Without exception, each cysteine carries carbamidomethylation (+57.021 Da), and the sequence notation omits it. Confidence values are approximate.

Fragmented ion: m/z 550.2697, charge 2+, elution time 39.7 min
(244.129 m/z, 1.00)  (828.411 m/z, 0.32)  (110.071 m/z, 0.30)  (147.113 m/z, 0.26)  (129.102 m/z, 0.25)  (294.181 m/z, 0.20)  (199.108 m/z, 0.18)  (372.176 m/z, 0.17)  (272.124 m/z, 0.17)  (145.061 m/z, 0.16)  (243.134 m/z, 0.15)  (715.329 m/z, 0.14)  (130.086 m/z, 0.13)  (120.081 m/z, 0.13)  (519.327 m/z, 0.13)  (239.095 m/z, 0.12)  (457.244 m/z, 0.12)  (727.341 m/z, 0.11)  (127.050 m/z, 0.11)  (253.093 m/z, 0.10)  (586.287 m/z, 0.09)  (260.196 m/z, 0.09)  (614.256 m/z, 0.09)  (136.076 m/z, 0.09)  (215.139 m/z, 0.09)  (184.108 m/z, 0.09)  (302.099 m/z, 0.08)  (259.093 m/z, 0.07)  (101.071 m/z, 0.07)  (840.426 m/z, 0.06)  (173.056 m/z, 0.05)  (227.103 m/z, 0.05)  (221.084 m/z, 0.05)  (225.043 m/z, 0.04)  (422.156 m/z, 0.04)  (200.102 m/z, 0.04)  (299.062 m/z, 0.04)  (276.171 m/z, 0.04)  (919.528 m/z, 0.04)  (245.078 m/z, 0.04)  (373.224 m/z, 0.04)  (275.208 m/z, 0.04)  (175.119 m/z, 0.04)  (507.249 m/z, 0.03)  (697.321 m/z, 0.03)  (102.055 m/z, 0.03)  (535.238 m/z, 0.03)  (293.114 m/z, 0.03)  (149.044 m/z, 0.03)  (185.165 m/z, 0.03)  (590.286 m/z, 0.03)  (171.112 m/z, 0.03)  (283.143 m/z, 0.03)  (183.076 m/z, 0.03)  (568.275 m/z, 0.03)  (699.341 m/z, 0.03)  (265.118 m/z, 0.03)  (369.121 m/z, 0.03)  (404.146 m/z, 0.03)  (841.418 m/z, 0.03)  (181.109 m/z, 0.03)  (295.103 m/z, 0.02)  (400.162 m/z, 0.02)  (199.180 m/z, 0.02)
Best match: [+43.0058]-EVLEEYFK, secure, 99%
Modified residues: carbamylation on the N-terminus
Formula: C51H74N10O17
Calculated mass: 1098.5233 Da
Precursor mass error: +1.4 ppm
Matched intensity: 63%
Protein: Cyclin-Y-like protein 2 (CCNYL2, Q5T2Q4)
Location: 178-185
Taxon: Homo sapiens
Observed mass: 1098.525 Da
Matched peaks: 244.129 (a2), 828.411 (y6), 147.113 (y1), 129.102 (y1-H2O), 294.181 (y2), 372.176 (int(LEE)), 272.124 (b2), 145.061 (a1), 243.134 (int(LE)), 715.329 (y5), 130.086 (y1-NH3), 120.081 (immonium F), 457.244 (y3), 586.287 (y4), 136.076 (immonium Y), 215.139 (int(LE-CO)), 259.093 (int(EE)), 173.056 (b1), 422.156 (int(EEY)), 276.171 (y2-H2O), 697.321 (y5-H2O), 102.055 (immonium E), 535.238 (int(LEEY)), 293.114 (int(EY)), 568.275 (y4-H2O), 265.118 (int(EY-CO)), 404.146 (int(EEY-H2O))

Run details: The sample derives from Homo sapiens. Cells lysed in 8 M urea with iodoacetamide, sequential Lys-C/trypsin in-solution digestion, C18 Sep-Pak cleanup, 24 reversed-phase peptide fractions, LC-MS/MS on Q Exactive, Mascot search against Swiss-Prot. Sample conditions: run type: fraction series; strain: HCCLM3; material: cells; health: hepatocellular carcinoma; method: Q Exactive, data-dependent LC-MS/MS. Fragmentation type: HCD.